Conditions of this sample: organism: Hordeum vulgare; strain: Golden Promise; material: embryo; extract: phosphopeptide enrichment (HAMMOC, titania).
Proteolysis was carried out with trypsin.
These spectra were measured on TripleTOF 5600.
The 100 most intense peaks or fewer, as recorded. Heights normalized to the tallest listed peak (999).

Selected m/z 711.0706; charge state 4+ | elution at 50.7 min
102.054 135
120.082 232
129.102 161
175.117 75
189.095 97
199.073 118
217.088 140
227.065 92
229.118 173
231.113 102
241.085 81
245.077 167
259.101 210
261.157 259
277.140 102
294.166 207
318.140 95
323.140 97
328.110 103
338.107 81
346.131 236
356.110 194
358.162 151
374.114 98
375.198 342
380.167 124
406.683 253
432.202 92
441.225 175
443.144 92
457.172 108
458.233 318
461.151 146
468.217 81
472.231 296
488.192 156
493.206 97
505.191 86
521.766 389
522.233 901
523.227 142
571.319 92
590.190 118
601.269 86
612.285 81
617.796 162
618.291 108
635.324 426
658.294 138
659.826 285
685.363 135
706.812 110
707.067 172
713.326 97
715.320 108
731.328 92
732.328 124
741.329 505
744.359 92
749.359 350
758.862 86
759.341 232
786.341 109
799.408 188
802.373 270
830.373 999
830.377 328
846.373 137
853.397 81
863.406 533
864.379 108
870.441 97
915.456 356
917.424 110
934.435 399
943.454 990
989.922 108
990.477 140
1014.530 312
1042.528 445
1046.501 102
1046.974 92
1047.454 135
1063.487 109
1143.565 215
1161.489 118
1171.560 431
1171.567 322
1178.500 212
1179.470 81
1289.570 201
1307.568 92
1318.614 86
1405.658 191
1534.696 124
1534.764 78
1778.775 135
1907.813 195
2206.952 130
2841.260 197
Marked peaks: 261.157 [y2 +NK] | 375.198 [y3 +N] | 522.233 [y4 +M[+15.9949]] | 635.324 [y5 +I] | 749.359 [y6 +N] | 863.406 [y7 +N] | 432.202 [y7(2+)] | 934.435 [y8 +A] | 1063.487 [y9 +E] | 1178.500 [y10 +D] | 1307.568 [y11 +E] | 294.166 [b2 +RH] | 601.269 [b4 +FC[+57.0215]] | 658.294 [b5 +G] | 759.341 [b6 +T] | 380.167 [b6(2+)] | 830.373 [b7 +A] | 943.454 [b8 +L] | 472.231 [b8(2+)] | 1042.528 [b9 +V] | 521.766 [b9(2+)] | 1171.567 [b10 +E] | 1318.614 [b11 +F] | 659.826 [b11(2+)] | 1405.658 [b12 +S] | 1534.696 [b13 +E] | 1778.775 [b15 +ED] | 1907.813 [b16 +E] | 989.922 [b17(2+) +A] | 1046.974 [b18(2+) +N] | 2206.952 [b19 +N] | 129.102 [y1-H2O] | 458.233 [y4-CH4SO] | 571.319 [y5-CH4SO] | 685.363 [y6-CH4SO] | 732.328 [y6-NH3] | 799.408 [y7-CH4SO] | 846.373 [y7-NH3] | 870.441 [y8-CH4SO] | 917.424 [y8-NH3] | 1161.489 [y10-NH3] | 277.140 [b2-NH3] | 741.329 [b6-H2O] | 406.683 [b7-H2O(2+)] | 758.862 [b13-H2O(2+)] | 802.373 [a7] | 915.456 [a8] | 1014.530 [a9] | 1143.565 [a10] | 706.812 [p-NH3(4+)] | 2841.260 [p] | 227.065 [int. ED-H2O] | 229.118 [int. VE] | 245.077 [int. ED] | 461.151 [int. SEED] | 102.054 [imm E] | 120.082 [imm F] | 707.067 [p-NH3(4+) isotope]
Best candidate: RHFC[+57.0215]GTALVEFSEEDEANNIM[+15.9949]NNK [0.99]
Molecular formula: C118H181N35O43S2; Calculated monoisotopic mass: 2840.2494 Da; Mass error: +1.4 ppm; Cleavages seen: 20 of 23; Observed mass: 2840.253 Da; Order not fixed by the main ion series: R1-H2, F3-C4, N23-K24